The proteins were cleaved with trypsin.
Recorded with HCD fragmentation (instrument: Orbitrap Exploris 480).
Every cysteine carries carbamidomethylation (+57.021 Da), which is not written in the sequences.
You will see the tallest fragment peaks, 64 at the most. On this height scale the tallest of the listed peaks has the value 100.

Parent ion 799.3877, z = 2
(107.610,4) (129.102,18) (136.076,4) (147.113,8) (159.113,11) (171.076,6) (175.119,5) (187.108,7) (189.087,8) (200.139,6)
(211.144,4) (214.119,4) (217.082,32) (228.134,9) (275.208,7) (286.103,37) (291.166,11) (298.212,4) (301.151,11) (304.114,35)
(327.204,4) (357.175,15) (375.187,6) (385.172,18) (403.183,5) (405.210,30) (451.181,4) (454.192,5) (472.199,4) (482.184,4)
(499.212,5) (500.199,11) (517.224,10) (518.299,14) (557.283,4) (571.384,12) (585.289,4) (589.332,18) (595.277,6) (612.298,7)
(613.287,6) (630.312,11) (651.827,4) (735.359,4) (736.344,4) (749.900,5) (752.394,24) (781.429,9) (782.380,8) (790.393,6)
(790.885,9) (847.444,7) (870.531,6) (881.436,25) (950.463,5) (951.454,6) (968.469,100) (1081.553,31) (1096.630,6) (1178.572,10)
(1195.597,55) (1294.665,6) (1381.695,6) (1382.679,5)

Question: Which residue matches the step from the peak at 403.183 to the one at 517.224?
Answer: The step is 114.041; asparagine (N) has residue mass 114.043 and matches it.

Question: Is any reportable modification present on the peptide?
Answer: Negative.

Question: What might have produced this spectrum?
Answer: TDSVNLSEYAINGSK
Chance of being right: 0.99

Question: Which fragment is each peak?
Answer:
129.102 y1-H2O
136.076 Imm-Y
147.113 y1
159.113 int(SV-CO)
187.108 int(SV)
189.087 a2
200.139 int(NL-CO)
214.119 int(VN)
217.082 b2
228.134 int(NL)
286.103 b3-H2O
291.166 y3
301.151 int(SVN)
304.114 b3
327.204 int(VNL)
375.187 a4
385.172 b4-H2O
403.183 b4
405.210 y4
451.181 int(SEYA)
499.212 b5-H2O
500.199 b5-NH3
517.224 b5
518.299 y5
589.332 y6
612.298 b6-H2O
613.287 b6-NH3
630.312 b6
752.394 y7
881.436 y8
950.463 y9-H2O
968.469 y9
1081.553 y10
1178.572 y11-NH3
1195.597 y11
1294.665 y12
1381.695 y13